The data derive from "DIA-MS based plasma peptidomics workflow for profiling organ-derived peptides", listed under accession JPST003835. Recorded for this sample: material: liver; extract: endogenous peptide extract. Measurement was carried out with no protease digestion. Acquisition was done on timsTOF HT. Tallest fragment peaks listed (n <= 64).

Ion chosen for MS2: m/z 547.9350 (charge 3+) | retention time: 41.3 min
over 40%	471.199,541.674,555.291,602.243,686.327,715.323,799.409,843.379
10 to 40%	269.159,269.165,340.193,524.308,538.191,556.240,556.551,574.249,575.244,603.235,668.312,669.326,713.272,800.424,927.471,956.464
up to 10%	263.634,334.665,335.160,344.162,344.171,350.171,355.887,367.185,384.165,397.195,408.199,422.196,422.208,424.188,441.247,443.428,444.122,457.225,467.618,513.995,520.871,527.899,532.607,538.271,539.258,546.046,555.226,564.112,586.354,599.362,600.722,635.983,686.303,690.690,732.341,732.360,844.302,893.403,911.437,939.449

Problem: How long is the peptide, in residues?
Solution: The peptide is 14 residues long.

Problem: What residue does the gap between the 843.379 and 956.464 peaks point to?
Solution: With a residue mass of 113.084, leucine or isoleucine (L/I) matches the gap of 113.085.

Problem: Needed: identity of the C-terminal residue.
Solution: Residue: leucine or isoleucine (L/I).

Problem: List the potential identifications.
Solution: AFHDMIQLMNTAHL (confidence 99%)

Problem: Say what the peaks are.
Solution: 269.159 y_2+, 334.665 y_6-H2O++, 335.160 y_6-NH3++, 340.193 y_3+, 422.196 b_7++, 441.247 y_4+, 471.199 b_4+, 538.271 y_5-NH3+, 555.291 y_5+, 602.243 b_5+, 668.312 y_6-H2O+, 686.327 y_6+, 715.323 b_6+, 799.409 y_7+, 843.379 b_7+, 927.471 y_8+, 939.449 b_8-NH3+, 956.464 b_8+

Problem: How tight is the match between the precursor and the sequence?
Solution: Using the theoretical m/z of 547.9340, one obtains an error of +1.7 ppm.